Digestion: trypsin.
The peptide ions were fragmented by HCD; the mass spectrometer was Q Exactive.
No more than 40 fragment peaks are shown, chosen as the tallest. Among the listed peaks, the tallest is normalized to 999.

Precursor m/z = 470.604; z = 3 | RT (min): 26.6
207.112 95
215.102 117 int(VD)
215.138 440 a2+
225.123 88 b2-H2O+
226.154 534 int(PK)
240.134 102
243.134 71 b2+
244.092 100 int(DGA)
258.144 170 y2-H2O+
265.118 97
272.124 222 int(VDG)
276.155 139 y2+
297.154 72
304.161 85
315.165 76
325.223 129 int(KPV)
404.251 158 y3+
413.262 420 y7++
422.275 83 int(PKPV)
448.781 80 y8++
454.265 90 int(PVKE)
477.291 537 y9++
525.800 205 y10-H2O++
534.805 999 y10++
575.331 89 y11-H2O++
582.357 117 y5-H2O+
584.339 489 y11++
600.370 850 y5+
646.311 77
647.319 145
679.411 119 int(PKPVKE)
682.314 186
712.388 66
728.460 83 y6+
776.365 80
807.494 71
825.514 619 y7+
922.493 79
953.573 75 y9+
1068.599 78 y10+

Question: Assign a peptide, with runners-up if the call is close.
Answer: ELVDGAPKPVKEK [0.99]